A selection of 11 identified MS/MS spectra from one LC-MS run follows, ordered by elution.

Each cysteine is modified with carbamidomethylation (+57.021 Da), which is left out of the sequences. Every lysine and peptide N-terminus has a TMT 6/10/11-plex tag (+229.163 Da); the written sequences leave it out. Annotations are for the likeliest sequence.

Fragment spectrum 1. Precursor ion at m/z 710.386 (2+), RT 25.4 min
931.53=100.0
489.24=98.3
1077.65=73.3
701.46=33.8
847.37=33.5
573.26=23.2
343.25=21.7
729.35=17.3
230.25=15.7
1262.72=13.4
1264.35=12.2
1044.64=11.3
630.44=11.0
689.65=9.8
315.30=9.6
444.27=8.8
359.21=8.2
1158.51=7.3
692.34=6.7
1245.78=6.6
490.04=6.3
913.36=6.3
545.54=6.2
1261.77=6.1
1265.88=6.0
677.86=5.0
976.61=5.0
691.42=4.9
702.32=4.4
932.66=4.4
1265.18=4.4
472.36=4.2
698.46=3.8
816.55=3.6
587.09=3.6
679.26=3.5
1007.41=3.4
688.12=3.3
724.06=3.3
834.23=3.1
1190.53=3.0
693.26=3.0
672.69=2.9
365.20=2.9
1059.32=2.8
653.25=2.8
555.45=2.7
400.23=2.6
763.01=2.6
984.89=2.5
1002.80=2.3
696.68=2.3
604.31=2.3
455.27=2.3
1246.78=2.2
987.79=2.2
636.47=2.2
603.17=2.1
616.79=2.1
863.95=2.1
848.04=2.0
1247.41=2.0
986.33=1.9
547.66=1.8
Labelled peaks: 489.24: y4, 604.31: y5, 691.42: y6, 847.37: y8, 976.61: y9, 1077.65: y10, 343.25: b1, 444.27: b2, 573.26: b3, 630.44: b4, 729.35: b5, 816.55: b6, 931.53: b7, 1044.64: b8, 1158.51: b9, 1245.78: b10, 359.21: y3-NH3, 472.36: y4-NH3, 555.45: b3-H2O, 913.36: b7-H2O, 315.30: a1, 701.46: precursor-H2O^2, 932.66: b7 iso1, 1246.78: b10 iso1
Likeliest peptide: ITEGVSDINSR, probability 0.99
PTMs: only the fixed ones
Formula: C56[13C]4H103N16[15N]O22
Theoretical neutral mass: 1418.7568 Da
Neutral mass: 1418.757 Da
Stretches of unproven order: none

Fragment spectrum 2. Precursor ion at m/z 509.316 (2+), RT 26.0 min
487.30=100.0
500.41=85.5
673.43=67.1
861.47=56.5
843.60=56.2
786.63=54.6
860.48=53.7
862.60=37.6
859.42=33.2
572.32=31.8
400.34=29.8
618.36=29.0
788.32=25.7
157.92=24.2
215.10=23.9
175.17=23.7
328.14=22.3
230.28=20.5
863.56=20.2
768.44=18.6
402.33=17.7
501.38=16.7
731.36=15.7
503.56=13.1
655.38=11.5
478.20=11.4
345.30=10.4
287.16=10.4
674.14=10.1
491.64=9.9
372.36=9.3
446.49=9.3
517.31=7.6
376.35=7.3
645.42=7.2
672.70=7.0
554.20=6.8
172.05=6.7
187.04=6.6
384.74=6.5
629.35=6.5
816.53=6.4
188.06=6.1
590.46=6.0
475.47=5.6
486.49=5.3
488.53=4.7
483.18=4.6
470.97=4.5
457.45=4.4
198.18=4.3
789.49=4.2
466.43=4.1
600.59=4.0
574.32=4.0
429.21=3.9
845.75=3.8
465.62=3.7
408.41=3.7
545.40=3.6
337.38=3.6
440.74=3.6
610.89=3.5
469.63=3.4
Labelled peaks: 175.17: y1, 345.30: y3, 517.31: y5, 618.36: y6, 731.36: y7, 287.16: b1, 400.34: b2, 501.38: b3, 572.32: b4, 673.43: b5, 786.63: b6, 843.60: b7, 429.21: y4-NH3, 655.38: b5-H2O, 768.44: b6-H2O, 372.36: a2, 645.42: a5, 500.41: precursor-H2O^2
Likeliest peptide: GLTATLGR, probability 0.99
PTMs: only the fixed ones
Formula: C41[13C]4H81N12[15N]O13
Theoretical neutral mass: 1016.6181 Da
Neutral mass: 1016.617 Da
Stretches of unproven order: none

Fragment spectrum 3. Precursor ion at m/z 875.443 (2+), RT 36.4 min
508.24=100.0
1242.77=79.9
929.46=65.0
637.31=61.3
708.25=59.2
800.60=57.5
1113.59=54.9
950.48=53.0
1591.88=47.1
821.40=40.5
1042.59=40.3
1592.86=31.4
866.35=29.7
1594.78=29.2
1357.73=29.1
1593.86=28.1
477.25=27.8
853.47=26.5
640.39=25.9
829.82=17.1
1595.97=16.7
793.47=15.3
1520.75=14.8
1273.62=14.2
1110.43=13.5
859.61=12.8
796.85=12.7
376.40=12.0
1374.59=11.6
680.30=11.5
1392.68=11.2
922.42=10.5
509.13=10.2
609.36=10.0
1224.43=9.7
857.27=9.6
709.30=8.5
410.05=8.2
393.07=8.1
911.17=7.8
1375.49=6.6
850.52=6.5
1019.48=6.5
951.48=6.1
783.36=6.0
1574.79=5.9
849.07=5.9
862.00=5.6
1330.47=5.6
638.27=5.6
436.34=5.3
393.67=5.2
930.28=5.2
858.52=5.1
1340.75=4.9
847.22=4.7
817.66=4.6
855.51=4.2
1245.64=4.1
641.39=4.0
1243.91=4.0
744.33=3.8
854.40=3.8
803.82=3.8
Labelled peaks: 376.40: y1, 477.25: y2, 640.39: y3, 800.60: y4, 929.46: y5, 1042.59: y6, 1113.59: y7, 1242.77: y8, 1357.73: y9, 508.24: b2, 637.31: b3, 708.25: b4, 821.40: b5, 950.48: b6, 1110.43: b7, 1273.62: b8, 1374.59: b9, 783.36: y4-NH3, 1340.75: y9-NH3, 609.36: a3, 680.30: a4, 793.47: a5, 1245.64: a8, 866.35: precursor-H2O^2, 509.13: b2 iso1, 638.27: b3 iso1, 641.39: y3 iso1, 709.30: b4 iso1, 930.28: y5 iso1, 951.48: b6 iso1, 1243.91: y8 iso1, 1375.49: b9 iso1
Likeliest peptide: YDEAIECYTK, probability 0.99
PTMs: only the fixed ones
Formula: C72[13C]8H122N14[15N]2O25S
Theoretical neutral mass: 1748.8697 Da
Neutral mass: 1748.871 Da
Stretches of unproven order: none

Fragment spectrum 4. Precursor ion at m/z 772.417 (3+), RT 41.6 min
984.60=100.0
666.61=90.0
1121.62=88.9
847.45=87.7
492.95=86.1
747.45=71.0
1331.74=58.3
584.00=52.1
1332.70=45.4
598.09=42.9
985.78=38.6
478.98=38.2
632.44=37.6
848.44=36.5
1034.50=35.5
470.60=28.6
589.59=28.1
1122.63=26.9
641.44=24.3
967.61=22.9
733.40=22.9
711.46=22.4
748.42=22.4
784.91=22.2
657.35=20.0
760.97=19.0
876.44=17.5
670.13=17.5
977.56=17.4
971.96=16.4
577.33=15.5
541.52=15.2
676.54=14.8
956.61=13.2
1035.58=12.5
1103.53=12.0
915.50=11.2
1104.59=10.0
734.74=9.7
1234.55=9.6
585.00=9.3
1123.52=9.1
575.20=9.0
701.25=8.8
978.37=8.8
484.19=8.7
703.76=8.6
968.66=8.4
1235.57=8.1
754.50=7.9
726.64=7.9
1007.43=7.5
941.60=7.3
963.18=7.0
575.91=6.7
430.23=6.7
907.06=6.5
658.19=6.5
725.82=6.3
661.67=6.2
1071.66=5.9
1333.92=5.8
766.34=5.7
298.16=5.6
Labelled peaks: 747.45: y6, 876.44: y7, 977.56: y8, 1034.50: y9, 1121.62: y10, 1234.55: y11, 1331.74: y12, 666.61: y12^2, 734.74: y13^2, 430.23: b2, 577.33: b3, 676.54: b4, 733.40: b5, 847.45: b6, 984.60: b7, 492.95: b7^2, 541.52: b8^2, 598.09: b9^2, 641.44: b10^2, 670.13: b11^2, 784.91: b13^2, 971.96: b16^2, 657.35: y12-H2O^2, 725.82: y13-H2O^2, 967.61: b7-NH3, 711.46: b12-H2O^2, 956.61: a7, 632.44: y5-H2O or b10-H2O^2, 748.42: y6 iso1, 848.44: b6 iso1, 968.66: b7-NH3 iso1, 978.37: y8 iso1, 985.78: b7 iso1, 1035.58: y9 iso1, 1122.63: y10 iso1, 1235.57: y11 iso1, 1332.70: y12 iso1
Likeliest peptide: TVFVGNHPISGTEPYIAQR, probability 0.99
PTMs: only the fixed ones
Formula: C102[13C]4H164N27[15N]O30
Theoretical neutral mass: 2314.2273 Da
Neutral mass: 2314.229 Da
Stretches of unproven order: T1-V2, P14-I16, A17-R19

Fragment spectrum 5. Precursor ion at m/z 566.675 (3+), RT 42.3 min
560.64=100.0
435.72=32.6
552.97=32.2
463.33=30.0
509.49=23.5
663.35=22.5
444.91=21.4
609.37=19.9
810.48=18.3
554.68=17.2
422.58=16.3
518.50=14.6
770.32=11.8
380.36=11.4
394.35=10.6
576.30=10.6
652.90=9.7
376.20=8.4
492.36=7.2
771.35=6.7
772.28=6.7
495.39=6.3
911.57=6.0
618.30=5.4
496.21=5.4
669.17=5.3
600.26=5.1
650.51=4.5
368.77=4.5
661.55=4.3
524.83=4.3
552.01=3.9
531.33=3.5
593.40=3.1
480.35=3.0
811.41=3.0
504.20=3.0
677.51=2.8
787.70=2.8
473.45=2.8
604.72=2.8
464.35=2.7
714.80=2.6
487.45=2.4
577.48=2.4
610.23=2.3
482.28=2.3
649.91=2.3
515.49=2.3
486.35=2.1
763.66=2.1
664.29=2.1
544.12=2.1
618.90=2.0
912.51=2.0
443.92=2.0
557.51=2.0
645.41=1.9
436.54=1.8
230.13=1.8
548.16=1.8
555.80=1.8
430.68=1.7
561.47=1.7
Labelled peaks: 376.20: y1, 463.33: y2, 576.30: y3, 663.35: y4, 810.48: y5, 911.57: y6, 524.83: y7^2, 480.35: b2, 593.40: b3, 650.51: b4, 394.35: b5^2, 444.91: b6^2, 518.50: b7^2, 618.30: b9^2, 435.72: b6-H2O^2, 509.49: b7-H2O^2, 609.37: b9-H2O^2, 652.90: b10-H2O^2, 552.97: b8-H2O^2 or y8^2, 560.64: precursor-H2O^3, 464.35: y2 iso1, 577.48: y3 iso1, 664.29: y4 iso1, 811.41: y5 iso1, 912.51: y6 iso1
Likeliest peptide: LHLGHTFSLSK, probability 0.99
PTMs: only the fixed ones
Formula: C73[13C]8H130N18[15N]2O19
Theoretical neutral mass: 1697.0030 Da
Neutral mass: 1697.003 Da
Stretches of unproven order: L1-H2

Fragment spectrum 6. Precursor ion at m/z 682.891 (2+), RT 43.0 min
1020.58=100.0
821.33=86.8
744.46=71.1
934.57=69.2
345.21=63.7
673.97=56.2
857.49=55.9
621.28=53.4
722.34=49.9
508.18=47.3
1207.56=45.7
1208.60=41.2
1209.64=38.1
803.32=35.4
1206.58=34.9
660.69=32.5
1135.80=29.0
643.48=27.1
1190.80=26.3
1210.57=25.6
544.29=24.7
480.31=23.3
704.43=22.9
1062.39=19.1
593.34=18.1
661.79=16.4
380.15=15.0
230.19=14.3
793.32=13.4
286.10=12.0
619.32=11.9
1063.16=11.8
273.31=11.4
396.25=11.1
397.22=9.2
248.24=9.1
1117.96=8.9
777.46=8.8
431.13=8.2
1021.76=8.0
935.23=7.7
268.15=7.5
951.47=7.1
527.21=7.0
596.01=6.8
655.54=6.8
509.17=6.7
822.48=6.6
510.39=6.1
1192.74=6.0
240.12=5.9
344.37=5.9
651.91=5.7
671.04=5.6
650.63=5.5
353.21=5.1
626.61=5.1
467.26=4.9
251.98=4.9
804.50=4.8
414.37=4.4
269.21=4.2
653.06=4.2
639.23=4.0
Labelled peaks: 431.13: y3, 544.29: y4, 643.48: y5, 744.46: y6, 857.49: y7, 1020.58: y8, 345.21: b1, 508.18: b2, 621.28: b3, 722.34: b4, 821.33: b5, 934.57: b6, 286.10: y2-NH3, 527.21: y4-NH3, 704.43: b4-H2O, 480.31: a2, 593.34: a3, 673.97: precursor-H2O^2, 509.17: b2 iso1, 822.48: b5 iso1, 1021.76: y8 iso1
Likeliest peptide: DYLTVLQQR, probability 0.99
PTMs: only the fixed ones
Formula: C58[13C]4H102N15[15N]O18
Theoretical neutral mass: 1363.7663 Da
Neutral mass: 1363.767 Da
Stretches of unproven order: Q7-R9

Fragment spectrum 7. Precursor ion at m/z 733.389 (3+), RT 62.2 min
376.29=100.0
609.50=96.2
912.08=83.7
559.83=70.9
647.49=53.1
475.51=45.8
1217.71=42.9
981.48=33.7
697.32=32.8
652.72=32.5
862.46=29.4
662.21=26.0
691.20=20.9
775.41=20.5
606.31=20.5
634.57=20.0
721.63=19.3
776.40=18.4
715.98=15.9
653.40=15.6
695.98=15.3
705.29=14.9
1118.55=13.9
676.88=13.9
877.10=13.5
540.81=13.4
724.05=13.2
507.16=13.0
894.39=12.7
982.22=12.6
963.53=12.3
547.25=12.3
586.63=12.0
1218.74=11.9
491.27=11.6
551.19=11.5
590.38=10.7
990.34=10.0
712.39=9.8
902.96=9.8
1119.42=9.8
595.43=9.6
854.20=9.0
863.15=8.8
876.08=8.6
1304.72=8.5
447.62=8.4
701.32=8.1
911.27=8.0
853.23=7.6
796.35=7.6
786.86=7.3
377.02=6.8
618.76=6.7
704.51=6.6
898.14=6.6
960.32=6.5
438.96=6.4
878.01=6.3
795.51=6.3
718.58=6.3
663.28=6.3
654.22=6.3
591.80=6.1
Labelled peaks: 376.29: y1, 475.51: y2, 590.38: y3, 647.49: y4, 894.39: y6, 981.48: y7, 491.27: y7^2, 540.81: y8^2, 712.39: y11^2, 876.08: y14^2, 547.25: b3, 775.41: b5, 1118.55: b8, 559.83: b8^2, 1217.71: b9, 609.50: b9^2, 1304.72: b10, 652.72: b10^2, 862.46: b14^2, 912.08: b15^2, 963.53: y7-H2O, 724.05: b11-H2O^2, 902.96: b15-H2O^2, 662.21: y10^2 or b4, 1119.42: b8 iso1, 1218.74: b9 iso1
Likeliest peptide: AFVDLTNQVSCSGDVK, probability 0.99
PTMs: only the fixed ones
Formula: C89[13C]8H158N22[15N]2O31S
Theoretical neutral mass: 2197.1455 Da
Neutral mass: 2197.145 Da
Stretches of unproven order: A1-F2, D4-L5, T6-Q8, C11-S12

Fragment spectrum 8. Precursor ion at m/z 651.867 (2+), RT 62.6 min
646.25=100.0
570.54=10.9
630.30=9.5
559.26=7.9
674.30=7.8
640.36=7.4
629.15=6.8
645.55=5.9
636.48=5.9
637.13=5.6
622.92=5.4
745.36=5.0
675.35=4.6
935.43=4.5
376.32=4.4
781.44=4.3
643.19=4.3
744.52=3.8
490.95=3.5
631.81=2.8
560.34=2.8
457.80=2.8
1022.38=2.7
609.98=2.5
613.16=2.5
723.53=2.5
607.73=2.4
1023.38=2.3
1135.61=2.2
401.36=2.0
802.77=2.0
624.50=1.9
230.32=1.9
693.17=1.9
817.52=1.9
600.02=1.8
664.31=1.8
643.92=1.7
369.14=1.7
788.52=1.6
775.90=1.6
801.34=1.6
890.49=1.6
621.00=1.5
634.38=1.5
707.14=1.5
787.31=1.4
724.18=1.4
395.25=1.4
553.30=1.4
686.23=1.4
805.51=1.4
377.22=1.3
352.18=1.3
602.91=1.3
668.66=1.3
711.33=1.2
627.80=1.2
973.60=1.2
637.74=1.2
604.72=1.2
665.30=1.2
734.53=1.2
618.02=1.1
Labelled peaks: 629.15: y5, 744.52: y6, 559.26: b3, 674.30: b4, 646.25: a4, 560.34: b3 iso1
Likeliest peptide: TLDDLFPPR, probability 0.90
PTMs: only the fixed ones
Formula: C57[13C]4H96N13[15N]O17
Theoretical neutral mass: 1301.7182 Da
Neutral mass: 1301.719 Da
Stretches of unproven order: T1-D3, L5-R9

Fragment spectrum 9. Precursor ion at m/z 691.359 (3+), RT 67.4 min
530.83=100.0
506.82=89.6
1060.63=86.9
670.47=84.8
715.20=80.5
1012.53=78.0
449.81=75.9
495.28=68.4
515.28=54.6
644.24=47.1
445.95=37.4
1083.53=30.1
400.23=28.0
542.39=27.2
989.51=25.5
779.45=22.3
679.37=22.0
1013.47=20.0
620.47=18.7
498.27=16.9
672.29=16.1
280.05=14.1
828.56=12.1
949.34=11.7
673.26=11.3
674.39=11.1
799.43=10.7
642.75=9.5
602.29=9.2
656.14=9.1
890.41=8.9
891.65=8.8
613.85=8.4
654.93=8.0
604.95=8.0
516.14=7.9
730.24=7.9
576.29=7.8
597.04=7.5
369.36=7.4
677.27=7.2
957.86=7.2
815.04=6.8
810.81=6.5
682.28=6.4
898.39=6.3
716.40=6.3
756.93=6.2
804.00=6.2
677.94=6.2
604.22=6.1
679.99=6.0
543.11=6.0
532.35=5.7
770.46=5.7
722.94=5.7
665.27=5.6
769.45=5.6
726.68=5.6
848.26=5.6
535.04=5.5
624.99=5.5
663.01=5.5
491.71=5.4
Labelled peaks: 515.28: y4, 644.24: y5, 1012.53: y9, 506.82: y9^2, 1083.53: y10, 542.39: y10^2, 672.29: y12^2, 400.23: b2, 602.29: b4, 890.41: b6, 445.95: b6^2, 989.51: b7, 495.28: b7^2, 1060.63: b8, 530.83: b8^2, 679.37: b11^2, 779.45: b13^2, 949.34: b16^2, 613.85: b10-H2O^2, 670.47: b11-H2O^2, 770.46: b13-H2O^2, 715.20: b12^2 or y6, 516.14: y4 iso1, 1013.47: y9 iso1
Likeliest peptide: VAAMQCVAPSIAEPGWR, probability 0.99
PTMs: only the fixed ones
Formula: C88[13C]4H147N24[15N]O25S2
Theoretical neutral mass: 2071.0546 Da
Neutral mass: 2071.055 Da
Stretches of unproven order: V1-A2, A3-M4, P9-I11, P14-W16

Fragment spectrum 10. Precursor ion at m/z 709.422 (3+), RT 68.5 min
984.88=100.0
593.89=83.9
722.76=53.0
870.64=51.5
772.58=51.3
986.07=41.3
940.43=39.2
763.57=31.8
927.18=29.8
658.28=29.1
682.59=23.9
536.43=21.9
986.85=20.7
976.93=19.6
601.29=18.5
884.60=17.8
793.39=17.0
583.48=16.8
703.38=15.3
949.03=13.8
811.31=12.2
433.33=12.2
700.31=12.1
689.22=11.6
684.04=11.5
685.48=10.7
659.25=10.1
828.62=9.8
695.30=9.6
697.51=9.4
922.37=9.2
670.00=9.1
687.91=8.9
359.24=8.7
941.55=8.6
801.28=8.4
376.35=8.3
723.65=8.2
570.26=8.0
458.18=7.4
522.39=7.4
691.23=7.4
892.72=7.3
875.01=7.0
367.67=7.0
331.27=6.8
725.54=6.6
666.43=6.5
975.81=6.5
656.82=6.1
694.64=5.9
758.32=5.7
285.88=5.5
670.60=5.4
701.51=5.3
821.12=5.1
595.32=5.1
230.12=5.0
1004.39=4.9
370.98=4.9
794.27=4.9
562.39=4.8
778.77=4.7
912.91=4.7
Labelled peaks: 583.48: y5, 682.59: y6, 811.31: y7, 940.43: y8, 763.57: y11^2, 884.60: y13^2, 359.24: b1, 601.29: b3, 536.43: b5^2, 593.89: b6^2, 658.28: b7^2, 722.76: b8^2, 772.58: b9^2, 821.12: b10^2, 870.64: b11^2, 927.18: b12^2, 976.93: b13^2, 331.27: a1, 703.38: precursor-H2O^3, 941.55: y8 iso1
Likeliest peptide: ELELKDEEVPVIVR, probability 0.99
PTMs: only the fixed ones
Formula: C90[13C]8H166N20[15N]2O29
Theoretical neutral mass: 2125.2400 Da
Neutral mass: 2125.244 Da
Stretches of unproven order: L2-E3, L4-K5

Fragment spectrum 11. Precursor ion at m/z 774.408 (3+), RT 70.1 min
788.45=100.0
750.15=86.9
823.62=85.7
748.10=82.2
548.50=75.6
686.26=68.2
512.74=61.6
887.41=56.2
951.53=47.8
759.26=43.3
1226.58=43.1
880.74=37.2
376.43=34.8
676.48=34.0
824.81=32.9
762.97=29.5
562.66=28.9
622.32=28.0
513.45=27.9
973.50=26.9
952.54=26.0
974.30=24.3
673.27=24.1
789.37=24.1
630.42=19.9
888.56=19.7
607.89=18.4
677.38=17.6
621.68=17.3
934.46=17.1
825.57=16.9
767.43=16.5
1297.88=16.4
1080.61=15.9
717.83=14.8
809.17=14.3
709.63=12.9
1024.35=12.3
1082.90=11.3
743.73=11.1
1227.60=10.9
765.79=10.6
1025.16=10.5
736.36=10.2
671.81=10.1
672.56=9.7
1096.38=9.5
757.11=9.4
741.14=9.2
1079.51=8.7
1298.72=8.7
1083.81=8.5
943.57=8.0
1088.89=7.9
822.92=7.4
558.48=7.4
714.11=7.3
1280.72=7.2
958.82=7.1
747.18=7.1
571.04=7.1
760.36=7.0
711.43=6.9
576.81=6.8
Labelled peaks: 376.43: y1, 676.48: y3, 951.53: y5, 1079.51: y6, 1226.58: y7, 1297.88: y8, 717.83: y9^2, 767.43: y10^2, 558.48: b3, 673.27: b4, 788.45: b5, 887.41: b6, 512.74: b7^2, 548.50: b8^2, 686.26: b10^2, 750.15: b11^2, 880.74: b13^2, 973.50: b14^2, 934.46: y5-NH3, 1280.72: y8-NH3, 741.14: b11-H2O^2, 823.62: y4 or b12^2, 677.38: y3 iso1, 789.37: b5 iso1, 888.56: b6 iso1, 952.54: y5 iso1, 1227.60: y7 iso1, 1298.72: y8 iso1
Likeliest peptide: SQLDDVHAFQQFNWK, probability 0.99
PTMs: only the fixed ones
Formula: C101[13C]8H159N25[15N]2O29
Theoretical neutral mass: 2320.2006 Da
Neutral mass: 2320.202 Da
Stretches of unproven order: S1-L3

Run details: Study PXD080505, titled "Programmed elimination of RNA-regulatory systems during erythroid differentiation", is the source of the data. The study's record names Homo sapiens and Mus musculus. Enzyme used for proteolysis: trypsin. Fragmentation = CID. Fragments were measured at unit resolution, so match them within 0.5 m/z.